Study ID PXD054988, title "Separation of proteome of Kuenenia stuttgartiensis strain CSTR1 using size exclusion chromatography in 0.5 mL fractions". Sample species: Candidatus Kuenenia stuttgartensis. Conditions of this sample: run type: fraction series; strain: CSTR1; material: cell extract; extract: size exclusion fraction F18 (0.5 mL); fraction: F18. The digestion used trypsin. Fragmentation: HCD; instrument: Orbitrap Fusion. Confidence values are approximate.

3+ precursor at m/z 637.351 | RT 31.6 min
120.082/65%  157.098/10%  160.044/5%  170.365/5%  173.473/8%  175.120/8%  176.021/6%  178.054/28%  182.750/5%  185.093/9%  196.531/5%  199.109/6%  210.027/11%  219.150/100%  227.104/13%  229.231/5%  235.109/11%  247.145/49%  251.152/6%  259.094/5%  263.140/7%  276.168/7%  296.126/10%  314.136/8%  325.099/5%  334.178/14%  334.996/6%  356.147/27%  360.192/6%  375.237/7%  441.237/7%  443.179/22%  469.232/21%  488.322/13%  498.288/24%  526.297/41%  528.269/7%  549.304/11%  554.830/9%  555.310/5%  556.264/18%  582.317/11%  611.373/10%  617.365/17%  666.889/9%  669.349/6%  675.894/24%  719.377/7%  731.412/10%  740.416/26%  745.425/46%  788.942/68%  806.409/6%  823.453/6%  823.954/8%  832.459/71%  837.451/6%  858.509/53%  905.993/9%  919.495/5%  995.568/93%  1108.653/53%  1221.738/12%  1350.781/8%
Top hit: VFSPEEIIHLQELVTR
Confidence: 0.99
Lower-ranked matches: none found
Elemental formula: C87H140N22O26
Monoisotopic mass: 1909.0309 Da
Cleavages seen: 15 of 15
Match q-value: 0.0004
Protein match: Putative methanol dehydrogenase regulatory protein (moxR, Q1PVI8)
Residues: 215-230
Marked peaks: {"120.08": "imm. F", "157.10": "internal SP-CO", "175.12": "y1", "185.09": "internal SP", "199.11": "internal PE-CO", "219.15": "a2", "227.10": "internal PE", "235.11": "internal FS", "247.15": "b2", "251.15": "internal IH", "259.09": "internal EE", "276.17": "y2", "296.13": "internal SPE-H2O", "314.14": "internal SPE", "334.18": "b3", "356.15": "internal PEE", "375.24": "y3", "443.18": "internal SPEE", "469.23": "internal PEEI", "488.32": "y4", "498.29": "y8^2+", "526.30": "y13^3+", "554.83": "y9^2+", "555.31": "y14^3+", "582.32": "internal PEEII", "611.37": "y10^2+", "617.37": "y5", "666.89": "y11-H2O^2+", "675.89": "y11^2+", "719.38": "internal PEEIIH", "731.41": "y12-H2O^2+", "740.42": "y12^2+", "745.43": "y6", "788.94": "y13^2+", "823.45": "y14-H2O^2+", "823.95": "y14-H2O^2+ isotope", "832.46": "y14^2+", "858.51": "y7", "905.99": "y15^2+", "995.57": "y8", "1108.65": "y9", "1221.74": "y10", "1350.78": "y11"}